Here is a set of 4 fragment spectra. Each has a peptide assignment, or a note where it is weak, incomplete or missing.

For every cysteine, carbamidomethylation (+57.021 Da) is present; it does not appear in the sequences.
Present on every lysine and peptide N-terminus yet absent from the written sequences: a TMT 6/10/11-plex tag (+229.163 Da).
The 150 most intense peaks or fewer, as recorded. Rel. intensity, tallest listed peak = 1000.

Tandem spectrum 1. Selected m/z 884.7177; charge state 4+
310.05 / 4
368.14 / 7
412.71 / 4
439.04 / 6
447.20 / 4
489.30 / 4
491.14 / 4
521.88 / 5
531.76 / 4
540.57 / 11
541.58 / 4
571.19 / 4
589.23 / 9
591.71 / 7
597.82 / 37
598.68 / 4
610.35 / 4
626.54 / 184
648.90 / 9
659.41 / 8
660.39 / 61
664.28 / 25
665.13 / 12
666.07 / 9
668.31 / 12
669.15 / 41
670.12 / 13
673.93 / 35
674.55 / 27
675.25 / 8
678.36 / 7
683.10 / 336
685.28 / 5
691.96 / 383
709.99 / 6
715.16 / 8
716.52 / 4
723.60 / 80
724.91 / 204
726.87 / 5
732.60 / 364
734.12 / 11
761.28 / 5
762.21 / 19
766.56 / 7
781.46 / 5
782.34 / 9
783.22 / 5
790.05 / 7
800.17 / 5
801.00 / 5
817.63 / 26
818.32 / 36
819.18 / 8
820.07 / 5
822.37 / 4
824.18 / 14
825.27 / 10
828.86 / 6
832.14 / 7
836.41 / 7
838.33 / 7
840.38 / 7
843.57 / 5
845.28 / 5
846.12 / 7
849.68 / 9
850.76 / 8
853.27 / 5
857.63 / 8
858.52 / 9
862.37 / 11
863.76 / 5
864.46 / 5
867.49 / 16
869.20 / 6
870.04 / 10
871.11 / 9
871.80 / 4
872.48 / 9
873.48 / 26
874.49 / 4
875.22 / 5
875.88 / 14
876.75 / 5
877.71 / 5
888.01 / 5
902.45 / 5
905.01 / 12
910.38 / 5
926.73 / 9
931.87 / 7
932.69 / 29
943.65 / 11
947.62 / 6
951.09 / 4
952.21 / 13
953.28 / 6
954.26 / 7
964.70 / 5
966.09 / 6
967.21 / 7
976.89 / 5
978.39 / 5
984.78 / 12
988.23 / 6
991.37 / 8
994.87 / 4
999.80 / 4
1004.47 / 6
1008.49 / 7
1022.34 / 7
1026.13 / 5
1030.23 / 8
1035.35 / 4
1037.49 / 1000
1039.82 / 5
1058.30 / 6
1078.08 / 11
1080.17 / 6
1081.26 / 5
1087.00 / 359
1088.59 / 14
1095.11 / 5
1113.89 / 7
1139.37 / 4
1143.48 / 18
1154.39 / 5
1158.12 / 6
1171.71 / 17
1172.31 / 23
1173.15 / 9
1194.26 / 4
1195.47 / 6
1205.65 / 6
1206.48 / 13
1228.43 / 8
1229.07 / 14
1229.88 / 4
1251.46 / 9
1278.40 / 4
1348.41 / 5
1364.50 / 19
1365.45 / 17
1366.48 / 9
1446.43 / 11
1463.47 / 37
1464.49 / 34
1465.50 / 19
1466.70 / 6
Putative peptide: not identified

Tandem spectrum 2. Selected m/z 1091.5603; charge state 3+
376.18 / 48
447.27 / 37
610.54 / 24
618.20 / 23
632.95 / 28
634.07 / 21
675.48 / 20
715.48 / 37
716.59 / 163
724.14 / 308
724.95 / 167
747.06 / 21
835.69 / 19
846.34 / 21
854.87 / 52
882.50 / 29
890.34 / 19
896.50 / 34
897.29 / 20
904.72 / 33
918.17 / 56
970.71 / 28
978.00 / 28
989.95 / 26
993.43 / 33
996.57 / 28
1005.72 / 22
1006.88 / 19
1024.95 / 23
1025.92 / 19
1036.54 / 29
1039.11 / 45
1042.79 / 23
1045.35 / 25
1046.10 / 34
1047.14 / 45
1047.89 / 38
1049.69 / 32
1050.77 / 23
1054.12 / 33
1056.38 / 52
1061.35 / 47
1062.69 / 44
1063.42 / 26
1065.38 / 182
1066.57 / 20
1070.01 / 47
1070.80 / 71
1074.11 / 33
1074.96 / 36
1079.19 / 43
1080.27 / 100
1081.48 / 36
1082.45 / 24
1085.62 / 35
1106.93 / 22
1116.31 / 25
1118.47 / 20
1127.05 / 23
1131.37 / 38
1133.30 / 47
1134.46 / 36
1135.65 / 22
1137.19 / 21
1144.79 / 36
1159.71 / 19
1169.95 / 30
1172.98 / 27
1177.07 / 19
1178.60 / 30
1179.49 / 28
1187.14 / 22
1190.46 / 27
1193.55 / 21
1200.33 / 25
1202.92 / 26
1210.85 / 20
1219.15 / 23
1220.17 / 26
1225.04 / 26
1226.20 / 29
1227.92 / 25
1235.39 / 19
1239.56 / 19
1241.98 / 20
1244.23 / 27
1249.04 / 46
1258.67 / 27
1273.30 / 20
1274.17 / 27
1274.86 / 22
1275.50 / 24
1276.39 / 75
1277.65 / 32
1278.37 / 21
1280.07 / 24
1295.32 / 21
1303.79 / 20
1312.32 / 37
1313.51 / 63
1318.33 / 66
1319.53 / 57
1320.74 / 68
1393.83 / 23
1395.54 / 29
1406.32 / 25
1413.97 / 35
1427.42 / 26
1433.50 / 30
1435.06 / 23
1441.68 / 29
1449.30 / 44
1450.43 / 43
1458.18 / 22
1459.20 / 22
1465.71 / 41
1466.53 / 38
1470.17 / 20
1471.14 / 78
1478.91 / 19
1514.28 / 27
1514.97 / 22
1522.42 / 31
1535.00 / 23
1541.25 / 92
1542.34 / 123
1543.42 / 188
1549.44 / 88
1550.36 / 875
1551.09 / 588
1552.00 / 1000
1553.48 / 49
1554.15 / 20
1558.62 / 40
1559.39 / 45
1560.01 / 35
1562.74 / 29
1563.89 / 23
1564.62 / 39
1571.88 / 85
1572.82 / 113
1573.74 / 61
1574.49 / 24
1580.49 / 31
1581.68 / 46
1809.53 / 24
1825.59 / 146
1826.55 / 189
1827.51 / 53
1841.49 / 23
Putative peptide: SGPFGQIFRP[+15.9949]DNFVFGQSGAGNNWAK (toss-up); SGP[+15.9949]FGQIFRPDNFVFGQSGAGNNWAK (long shot)
Same sequence; the site is what is uncertain.
Identified fragments, taking the likeliest candidate: 376.18 is y1 | 918.17 is y6 | 1318.33 is y11 | 1564.62 is y13 | 1825.59 is y15 | 618.20 is b4 | 1063.42 is b8 | 724.14 is b11^2 | 1543.42 is b12-18 | 1826.55 is y15+i

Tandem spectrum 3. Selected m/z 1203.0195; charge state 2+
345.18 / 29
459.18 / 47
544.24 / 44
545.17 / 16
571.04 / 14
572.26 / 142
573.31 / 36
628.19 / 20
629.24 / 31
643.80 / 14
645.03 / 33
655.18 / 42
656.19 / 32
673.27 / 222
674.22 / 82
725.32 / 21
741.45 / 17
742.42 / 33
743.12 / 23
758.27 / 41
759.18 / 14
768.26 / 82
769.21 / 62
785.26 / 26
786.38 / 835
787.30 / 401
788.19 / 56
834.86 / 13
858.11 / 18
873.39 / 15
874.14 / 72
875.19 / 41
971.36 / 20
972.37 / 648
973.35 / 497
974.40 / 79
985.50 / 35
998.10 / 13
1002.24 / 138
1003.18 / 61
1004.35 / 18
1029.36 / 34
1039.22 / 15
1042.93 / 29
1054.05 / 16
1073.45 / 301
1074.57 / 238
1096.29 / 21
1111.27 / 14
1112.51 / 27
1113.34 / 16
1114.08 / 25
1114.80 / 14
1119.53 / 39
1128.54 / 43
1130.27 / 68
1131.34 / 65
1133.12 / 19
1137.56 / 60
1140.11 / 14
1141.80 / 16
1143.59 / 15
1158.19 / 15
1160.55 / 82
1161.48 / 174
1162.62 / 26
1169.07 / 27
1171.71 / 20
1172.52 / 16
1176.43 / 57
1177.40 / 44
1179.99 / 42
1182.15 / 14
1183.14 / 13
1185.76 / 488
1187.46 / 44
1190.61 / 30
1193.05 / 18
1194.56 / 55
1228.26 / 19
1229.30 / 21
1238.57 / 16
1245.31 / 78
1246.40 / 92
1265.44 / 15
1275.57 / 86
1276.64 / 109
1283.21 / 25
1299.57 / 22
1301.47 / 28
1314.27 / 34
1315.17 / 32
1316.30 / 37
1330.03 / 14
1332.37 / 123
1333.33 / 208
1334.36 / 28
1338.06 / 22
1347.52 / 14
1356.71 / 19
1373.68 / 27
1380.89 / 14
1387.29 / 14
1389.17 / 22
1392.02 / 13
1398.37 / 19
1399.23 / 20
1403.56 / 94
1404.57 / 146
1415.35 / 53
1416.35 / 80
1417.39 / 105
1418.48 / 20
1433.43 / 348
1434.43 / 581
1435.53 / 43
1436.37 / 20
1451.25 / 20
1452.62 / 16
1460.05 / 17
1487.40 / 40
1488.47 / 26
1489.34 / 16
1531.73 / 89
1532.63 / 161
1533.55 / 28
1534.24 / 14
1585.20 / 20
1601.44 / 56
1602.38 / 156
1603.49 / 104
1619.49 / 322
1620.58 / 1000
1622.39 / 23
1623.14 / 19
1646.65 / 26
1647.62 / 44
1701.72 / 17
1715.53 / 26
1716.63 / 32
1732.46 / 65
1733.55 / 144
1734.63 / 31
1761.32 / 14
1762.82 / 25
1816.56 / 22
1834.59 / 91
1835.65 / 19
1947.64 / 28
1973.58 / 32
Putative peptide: DNLTLWTSDQQDD[-18.0106]DGGEGNN (toss-up); DNLTLWTSDQQDDD[-18.0106]GGEGNN (long shot); DNLTLWTSDQQDDDGGE[-18.0106]GNN (long shot); DNLTLWTSDQQD[-18.0106]DDGGEGNN (long shot)
Same sequence; the site is what is uncertain.
Protein: 14-3-3 protein gamma (Ywhag, P61982)
Residues: 228-247
Identified fragments, taking the likeliest candidate: 874.14 is y9 | 1002.24 is y10 | 1130.27 is y11 | 1245.31 is y12 | 1332.37 is y13 | 1433.43 is y14 | 1619.49 is y15 | 345.18 is b1 | 459.18 is b2 | 572.26 is b3 | 673.27 is b4 | 786.38 is b5 | 972.37 is b6 | 1073.45 is b7 | 1160.55 is b8 | 1275.57 is b9 | 1403.56 is b10 | 1531.73 is b11 | 1646.65 is b12 | 645.03 is y7-17 | 1314.27 is y13-18 | 1415.35 is y14-18 | 1416.35 is y14-17 | 1601.44 is y15-18 | 1602.38 is y15-17 | 1715.53 is y16-17 | 1816.56 is y17-17 | 655.18 is b4-18 | 768.26 is b5-18 | 544.24 is a3 | 573.31 is b3+i | 674.22 is b4+i | 787.30 is b5+i | 875.19 is y9+i | 973.35 is b6+i | 1003.18 is y10+i | 1074.57 is b7+i | 1315.17 is y13-18+i | 1603.49 is y15-17+i | 1716.63 is y16-17+i

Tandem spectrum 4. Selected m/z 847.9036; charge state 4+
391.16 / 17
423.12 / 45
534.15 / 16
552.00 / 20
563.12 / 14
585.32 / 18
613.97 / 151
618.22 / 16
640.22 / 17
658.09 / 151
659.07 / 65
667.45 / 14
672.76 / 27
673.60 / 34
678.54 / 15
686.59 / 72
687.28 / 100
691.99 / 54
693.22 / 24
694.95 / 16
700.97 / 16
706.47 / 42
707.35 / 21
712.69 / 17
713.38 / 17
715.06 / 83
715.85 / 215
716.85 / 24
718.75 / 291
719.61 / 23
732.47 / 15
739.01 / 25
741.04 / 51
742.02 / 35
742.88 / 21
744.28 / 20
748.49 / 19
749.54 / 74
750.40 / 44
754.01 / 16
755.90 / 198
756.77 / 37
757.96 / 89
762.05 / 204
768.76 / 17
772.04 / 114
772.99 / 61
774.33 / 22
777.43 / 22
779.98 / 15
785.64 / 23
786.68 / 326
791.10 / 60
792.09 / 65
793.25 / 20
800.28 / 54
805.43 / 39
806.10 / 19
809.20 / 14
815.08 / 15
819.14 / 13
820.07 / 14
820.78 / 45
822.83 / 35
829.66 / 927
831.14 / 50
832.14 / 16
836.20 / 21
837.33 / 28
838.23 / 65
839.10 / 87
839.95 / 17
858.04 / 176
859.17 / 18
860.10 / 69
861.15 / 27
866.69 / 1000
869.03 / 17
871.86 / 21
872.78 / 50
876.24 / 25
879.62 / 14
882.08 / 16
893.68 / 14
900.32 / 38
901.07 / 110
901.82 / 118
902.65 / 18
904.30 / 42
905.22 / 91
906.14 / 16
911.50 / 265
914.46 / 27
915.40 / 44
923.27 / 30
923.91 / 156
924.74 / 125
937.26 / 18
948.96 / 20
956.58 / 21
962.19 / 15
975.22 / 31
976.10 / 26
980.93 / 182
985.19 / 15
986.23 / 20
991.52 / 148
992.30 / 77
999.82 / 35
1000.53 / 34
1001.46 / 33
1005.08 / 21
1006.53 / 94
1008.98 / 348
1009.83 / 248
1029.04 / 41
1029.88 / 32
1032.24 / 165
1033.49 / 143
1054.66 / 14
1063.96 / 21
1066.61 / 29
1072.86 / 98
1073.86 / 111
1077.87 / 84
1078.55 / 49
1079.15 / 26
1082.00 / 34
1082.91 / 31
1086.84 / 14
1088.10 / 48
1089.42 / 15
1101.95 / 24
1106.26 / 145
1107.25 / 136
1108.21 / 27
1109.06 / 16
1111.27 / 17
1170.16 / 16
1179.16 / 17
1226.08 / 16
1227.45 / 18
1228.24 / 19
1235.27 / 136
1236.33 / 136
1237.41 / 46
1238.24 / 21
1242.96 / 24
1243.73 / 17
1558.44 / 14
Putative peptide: no peptide assigned

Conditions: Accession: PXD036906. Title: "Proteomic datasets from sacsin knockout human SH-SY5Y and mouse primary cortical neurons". Species: Mus musculus. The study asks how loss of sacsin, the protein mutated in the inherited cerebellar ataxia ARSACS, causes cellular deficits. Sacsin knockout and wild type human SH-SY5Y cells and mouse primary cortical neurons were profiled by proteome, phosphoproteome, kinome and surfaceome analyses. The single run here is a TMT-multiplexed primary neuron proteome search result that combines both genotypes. Enzyme used for proteolysis: trypsin. Fragmentation | CID. Fragment m/z values are accurate only to about 0.5.